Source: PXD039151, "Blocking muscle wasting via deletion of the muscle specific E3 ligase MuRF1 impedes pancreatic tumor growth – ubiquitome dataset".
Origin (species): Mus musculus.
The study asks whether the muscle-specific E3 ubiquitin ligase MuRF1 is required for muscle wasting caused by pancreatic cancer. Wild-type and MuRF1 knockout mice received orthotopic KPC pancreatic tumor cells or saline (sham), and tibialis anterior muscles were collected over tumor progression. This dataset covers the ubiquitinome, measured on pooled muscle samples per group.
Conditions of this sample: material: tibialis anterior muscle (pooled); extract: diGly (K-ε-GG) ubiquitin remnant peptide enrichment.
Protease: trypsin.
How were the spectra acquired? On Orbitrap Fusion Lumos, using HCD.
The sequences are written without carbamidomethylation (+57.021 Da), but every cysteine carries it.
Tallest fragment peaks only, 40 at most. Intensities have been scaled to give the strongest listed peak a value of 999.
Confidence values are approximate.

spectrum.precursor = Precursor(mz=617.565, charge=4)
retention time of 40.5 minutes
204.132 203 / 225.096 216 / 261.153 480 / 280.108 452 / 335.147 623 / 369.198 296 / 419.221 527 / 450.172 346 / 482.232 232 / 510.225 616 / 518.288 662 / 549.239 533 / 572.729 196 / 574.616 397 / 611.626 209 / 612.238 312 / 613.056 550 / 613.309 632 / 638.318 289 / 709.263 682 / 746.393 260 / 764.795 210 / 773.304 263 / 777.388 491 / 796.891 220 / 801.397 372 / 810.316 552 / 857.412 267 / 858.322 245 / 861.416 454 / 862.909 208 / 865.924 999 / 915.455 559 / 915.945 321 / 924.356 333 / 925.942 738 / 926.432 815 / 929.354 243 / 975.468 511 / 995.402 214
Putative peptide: HSEGVKVEVVRDGEAEEVVTNGK
Reliability: confident
Chemical formula: C103H171N31O39; Explained intensity: 57%; Measured neutral mass: 2466.231 Da; Order taken from the database: E3-V5, V9-A15, T20-N21, G22-K23
Peak identities: y2 204.132, y4 419.221, y5 518.288, y7 746.393, y15++ 801.397, y16++ 865.924, y17++ 915.455, y22+++ 777.388, b2 225.096, b5 510.225, b6 638.318, b7++ 369.198, b15++ 796.891, b16++ 861.416, b16+++ 574.616, b17++ 925.942, b18++ 975.468, y16-NH3++ 857.412, a5 482.232, parent-H2O++++ 613.056, parent-NH3++++ 613.309
Probable co-eluting peptide: CFDKFCANTCVDCR/3 at m/z 618.25, with y2 335.147, y3 450.172, y4 549.239, y5 709.263, y6 810.316, b6 858.322, y7 924.356, b7 929.354